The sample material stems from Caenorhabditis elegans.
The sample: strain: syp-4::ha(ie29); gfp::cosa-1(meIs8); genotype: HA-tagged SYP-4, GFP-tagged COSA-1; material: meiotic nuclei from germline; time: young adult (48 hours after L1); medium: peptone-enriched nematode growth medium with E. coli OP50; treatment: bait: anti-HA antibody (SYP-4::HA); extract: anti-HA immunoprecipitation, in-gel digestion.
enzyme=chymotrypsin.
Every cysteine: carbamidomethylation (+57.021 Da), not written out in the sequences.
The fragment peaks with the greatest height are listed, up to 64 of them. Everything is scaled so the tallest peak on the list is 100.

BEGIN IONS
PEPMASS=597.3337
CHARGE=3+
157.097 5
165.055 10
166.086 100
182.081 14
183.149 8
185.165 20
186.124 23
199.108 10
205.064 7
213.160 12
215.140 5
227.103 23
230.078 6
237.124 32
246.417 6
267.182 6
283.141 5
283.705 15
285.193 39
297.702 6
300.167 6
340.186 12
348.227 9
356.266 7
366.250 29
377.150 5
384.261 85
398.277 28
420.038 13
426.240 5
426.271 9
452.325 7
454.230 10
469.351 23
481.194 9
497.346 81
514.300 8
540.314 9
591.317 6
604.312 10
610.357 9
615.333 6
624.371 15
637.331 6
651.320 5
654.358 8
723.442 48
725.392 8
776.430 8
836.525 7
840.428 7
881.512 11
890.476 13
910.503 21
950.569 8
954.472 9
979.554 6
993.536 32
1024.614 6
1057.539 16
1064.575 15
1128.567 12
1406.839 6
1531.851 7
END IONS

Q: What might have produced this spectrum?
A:
1. VGKVIPELNGKLTGM(+15.99)AF, probability 99%

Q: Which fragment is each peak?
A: 157.10 is b2, 166.09 is y1, 185.17 is int VI-28, 186.12 is int GK, 199.11 is int PE-28, 205.06 is int GM(+15.99), 213.16 is int VI, 215.14 is int LT, 227.10 is int PE, 237.12 is y2, 267.18 is b3-18, 285.19 is b3, 297.70 is b6^2, 300.17 is int NGK, 340.19 is int IPE, 356.27 is a4, 366.25 is b4-18, 377.15 is int TGM(+15.99)A, 384.26 is b4, 398.28 is int GKVI, 454.23 is int PELN, 469.35 is a5, 497.35 is b5, 591.32 is y6-64, 723.44 is b7, 776.43 is y8-64, 836.53 is b8, 840.43 is y8, 890.48 is y9-64, 950.57 is b9, 954.47 is y9, 1406.84 is b14

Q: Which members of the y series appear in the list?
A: y1, y2, y8 and y9.

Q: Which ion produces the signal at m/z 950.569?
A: At m/z 950.569 the ion is b9, which denotes the first 9 residues (VGKVIPELN), charge 1+.